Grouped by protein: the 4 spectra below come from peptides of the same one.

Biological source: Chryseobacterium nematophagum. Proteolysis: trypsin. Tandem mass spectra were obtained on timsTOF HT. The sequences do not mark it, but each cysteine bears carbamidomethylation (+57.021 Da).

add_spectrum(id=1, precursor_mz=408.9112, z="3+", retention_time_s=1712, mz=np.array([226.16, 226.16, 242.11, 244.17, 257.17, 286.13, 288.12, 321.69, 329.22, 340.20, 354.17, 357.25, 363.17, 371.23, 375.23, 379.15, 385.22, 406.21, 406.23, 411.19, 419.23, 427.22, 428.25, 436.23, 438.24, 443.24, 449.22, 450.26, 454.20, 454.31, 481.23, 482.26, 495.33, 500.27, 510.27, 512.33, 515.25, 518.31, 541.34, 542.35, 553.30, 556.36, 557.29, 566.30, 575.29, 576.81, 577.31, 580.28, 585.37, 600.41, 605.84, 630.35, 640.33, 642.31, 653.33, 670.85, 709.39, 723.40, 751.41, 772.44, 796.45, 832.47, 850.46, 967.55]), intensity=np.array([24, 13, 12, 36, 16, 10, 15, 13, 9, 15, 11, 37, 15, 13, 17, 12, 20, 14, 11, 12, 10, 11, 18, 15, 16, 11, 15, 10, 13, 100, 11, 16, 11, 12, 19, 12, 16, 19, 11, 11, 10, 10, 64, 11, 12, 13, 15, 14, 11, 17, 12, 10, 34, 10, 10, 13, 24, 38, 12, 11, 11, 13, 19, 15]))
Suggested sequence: LKELGETPLPK
Chance of being right: 0.98
Peaks accounted for:
* 226.16 = y2-H2O
* 244.17 = y2
* 288.12 = int(GET)
* 357.25 = y3
* 371.23 = b3
* 428.25 = int(KELG)
* 454.31 = y4
* 541.34 = b5
* 723.40 = y7-H2O
* 850.46 = b8-H2O

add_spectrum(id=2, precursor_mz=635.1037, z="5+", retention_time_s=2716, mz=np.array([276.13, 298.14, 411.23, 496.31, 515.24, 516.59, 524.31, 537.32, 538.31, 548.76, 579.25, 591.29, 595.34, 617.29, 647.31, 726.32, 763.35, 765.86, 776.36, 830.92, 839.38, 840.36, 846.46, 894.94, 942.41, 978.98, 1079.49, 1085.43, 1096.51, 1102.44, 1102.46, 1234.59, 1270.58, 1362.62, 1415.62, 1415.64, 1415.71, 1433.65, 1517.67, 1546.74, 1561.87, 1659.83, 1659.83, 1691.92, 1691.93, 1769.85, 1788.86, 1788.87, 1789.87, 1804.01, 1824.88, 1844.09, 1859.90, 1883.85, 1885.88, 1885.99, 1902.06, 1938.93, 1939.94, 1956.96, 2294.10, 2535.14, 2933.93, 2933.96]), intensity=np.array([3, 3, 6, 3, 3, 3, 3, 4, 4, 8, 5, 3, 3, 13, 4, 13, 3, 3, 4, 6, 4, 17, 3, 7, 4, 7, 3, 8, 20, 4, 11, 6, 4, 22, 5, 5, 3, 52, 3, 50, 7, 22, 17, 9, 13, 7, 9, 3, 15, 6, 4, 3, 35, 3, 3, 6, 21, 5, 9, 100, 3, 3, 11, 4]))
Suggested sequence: M[+15.9949]KTSDFNFDLPAELLAEHPSEHRDEAR
Chance of being right: 0.99
Peaks accounted for:
* 276.13 = b2
* 298.14 = int(PAE)
* 411.23 = int(LPAE)
* 524.31 = int(PAELL)
* 548.76 = y9^2
* 579.25 = b5
* 595.34 = int(PAELLA)
* 617.29 = y10^2
* 726.32 = b6
* 776.36 = b7-CH4SO
* 840.36 = b7
* 894.94 = y15^2
* 978.98 = y17^2
* 1079.49 = y9-NH3
* 1085.43 = b9-NH3
* 1096.51 = y9
* 1102.46 = b9
* 1362.62 = y11
* 1415.64 = y12-H2O
* 1433.65 = y12
* 1546.74 = y13
* 1659.83 = y14
* 1788.86 = y15
* 1789.87 = y15+i
* 1859.90 = y16
* 1938.93 = b17
* 1939.94 = y17-NH3
* 1956.96 = y17

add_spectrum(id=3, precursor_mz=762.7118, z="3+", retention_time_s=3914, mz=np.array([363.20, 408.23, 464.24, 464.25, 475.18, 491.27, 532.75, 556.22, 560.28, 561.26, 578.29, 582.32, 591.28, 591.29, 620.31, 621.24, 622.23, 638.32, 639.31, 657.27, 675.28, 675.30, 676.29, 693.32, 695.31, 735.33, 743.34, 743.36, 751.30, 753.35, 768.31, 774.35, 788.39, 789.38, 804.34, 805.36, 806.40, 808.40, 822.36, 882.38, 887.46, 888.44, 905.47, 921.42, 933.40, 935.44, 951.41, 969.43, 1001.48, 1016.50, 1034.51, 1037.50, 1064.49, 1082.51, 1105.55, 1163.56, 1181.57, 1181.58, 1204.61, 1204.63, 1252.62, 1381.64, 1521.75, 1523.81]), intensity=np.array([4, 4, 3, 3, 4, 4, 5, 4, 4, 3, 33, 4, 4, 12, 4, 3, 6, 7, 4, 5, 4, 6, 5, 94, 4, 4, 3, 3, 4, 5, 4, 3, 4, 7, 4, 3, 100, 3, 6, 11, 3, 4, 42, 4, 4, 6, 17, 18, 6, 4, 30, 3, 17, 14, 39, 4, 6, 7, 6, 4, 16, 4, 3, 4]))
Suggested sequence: LFFTEDESLVAEVIDNTTSR
Chance of being right: 0.99
Peaks accounted for:
* 363.20 = y3
* 408.23 = b3
* 464.24 = y4
* 491.27 = b4-H2O
* 560.28 = y5-H2O
* 561.26 = y5-NH3
* 578.29 = y5
* 620.31 = b5-H2O
* 638.32 = b5
* 675.30 = y6-H2O
* 676.29 = y6-NH3
* 693.32 = y6
* 735.33 = b6-H2O
* 753.35 = b6
* 788.39 = y7-H2O
* 789.38 = y7-NH3
* 806.40 = y7
* 882.38 = b7
* 887.46 = y8-H2O
* 888.44 = y8-NH3
* 905.47 = y8
* 951.41 = b8-H2O
* 969.43 = b8
* 1016.50 = y9-H2O
* 1034.51 = y9
* 1064.49 = b9-H2O
* 1082.51 = b9
* 1105.55 = y10
* 1163.56 = b10-H2O
* 1181.57 = b10
* 1204.61 = y11
* 1252.62 = b11
* 1381.64 = b12

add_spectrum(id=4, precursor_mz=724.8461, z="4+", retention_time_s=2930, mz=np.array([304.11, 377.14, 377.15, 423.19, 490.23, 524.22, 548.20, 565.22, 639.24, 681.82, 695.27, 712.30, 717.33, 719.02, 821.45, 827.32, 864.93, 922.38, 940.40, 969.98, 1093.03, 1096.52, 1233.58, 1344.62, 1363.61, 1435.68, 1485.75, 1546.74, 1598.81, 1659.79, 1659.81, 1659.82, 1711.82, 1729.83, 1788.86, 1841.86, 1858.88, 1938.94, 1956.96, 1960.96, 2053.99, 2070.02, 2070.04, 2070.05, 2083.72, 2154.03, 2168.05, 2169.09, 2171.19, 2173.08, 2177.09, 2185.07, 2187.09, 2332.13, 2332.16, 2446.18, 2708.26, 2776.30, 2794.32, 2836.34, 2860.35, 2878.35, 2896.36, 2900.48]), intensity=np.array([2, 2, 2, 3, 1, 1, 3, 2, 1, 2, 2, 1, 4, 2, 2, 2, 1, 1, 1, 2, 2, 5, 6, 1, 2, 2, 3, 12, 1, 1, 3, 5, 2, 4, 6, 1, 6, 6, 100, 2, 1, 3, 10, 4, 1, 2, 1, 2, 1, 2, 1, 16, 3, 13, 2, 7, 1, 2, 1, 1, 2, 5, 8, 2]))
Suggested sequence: TSDFNFDLPAELLAEHPSEHRDEAR
Chance of being right: 0.99
Peaks accounted for:
* 304.11 = b3
* 377.15 = int(DFN)
* 490.23 = y4
* 524.22 = int(DFNF)
* 548.20 = b5-NH3
* 565.22 = b5
* 681.82 = y11^2
* 695.27 = b6-NH3
* 712.30 = b6
* 717.33 = y12^2
* 827.32 = b7
* 922.38 = b8-H2O
* 940.40 = b8
* 969.98 = y17-H2O^2
* 1093.03 = y19^2
* 1096.52 = y9
* 1233.58 = y10
* 1344.62 = y11-H2O
* 1546.74 = y13
* 1659.82 = y14
* 1788.86 = y15
* 1841.86 = y16-H2O
* 1938.94 = y17-H2O
* 1956.96 = y17
* 2070.04 = y18
* 2168.05 = y19-NH3
* 2185.07 = y19
* 2332.13 = y20
* 2446.18 = y21
* 2708.26 = y23
* 2896.36 = p

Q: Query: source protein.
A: S-adenosylmethionine:tRNA ribosyltransferase-isomerase (queA, A0A3M7LDS9).

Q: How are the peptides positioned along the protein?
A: MKTSDFNFDLPAELLAEHPSEHRDEAR (1-27), TSDFNFDLPAELLAEHPSEHRDEAR (3-27), LFFTEDESLVAEVIDNTTSR (110-129), LKELGETPLPK (148-158).

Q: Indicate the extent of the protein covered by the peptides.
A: 58 of 349 residues (17%).